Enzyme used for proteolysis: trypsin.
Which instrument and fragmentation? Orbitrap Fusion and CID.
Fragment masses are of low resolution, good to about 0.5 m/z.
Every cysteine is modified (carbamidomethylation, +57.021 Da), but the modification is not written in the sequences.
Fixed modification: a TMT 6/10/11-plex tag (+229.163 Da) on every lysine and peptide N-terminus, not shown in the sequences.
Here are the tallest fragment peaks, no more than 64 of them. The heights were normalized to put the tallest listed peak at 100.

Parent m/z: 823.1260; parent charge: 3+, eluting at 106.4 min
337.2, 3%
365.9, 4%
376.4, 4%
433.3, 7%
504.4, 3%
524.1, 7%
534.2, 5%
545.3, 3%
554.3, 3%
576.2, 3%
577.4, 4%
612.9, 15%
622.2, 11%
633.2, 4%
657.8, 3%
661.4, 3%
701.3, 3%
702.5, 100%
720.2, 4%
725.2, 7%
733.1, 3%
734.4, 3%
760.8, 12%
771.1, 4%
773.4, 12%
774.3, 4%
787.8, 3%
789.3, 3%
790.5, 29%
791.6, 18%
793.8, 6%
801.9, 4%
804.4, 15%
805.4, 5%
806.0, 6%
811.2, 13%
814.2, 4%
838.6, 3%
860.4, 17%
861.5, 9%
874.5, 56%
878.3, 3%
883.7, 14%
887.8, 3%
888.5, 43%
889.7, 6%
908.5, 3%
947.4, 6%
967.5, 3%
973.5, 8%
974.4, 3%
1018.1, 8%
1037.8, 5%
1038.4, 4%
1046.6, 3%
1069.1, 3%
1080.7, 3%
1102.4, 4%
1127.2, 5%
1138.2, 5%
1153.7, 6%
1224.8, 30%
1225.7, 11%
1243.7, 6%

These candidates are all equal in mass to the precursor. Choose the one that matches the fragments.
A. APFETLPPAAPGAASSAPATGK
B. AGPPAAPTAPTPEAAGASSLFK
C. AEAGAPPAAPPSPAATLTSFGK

APFETLPPAAPGAASSAPATGK, choice A.

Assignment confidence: 0.99
Matched peaks:
* 376.4 = y1
* 433.3 = y2
* 534.2 = y3
* 545.3 = b3
* 612.9 = b10²⁺
* 622.2 = y12²⁺
* 657.8 = y13²⁺
* 661.4 = b11²⁺
* 702.5 = y5
* 760.8 = b14²⁺
* 773.4 = y6
* 774.3 = y6 iso1
* 790.5 = y16²⁺
* 804.4 = b15²⁺
* 860.4 = y7
* 861.5 = y7 iso1
* 874.5 = b17-H2O²⁺
* 883.7 = b17²⁺
* 888.5 = b6
* 889.7 = b6 iso1
* 1018.1 = b20²⁺
* 1046.6 = b21²⁺
* 1153.7 = b9
* 1224.8 = b10
* 1225.7 = b10 iso1
* 1243.7 = y12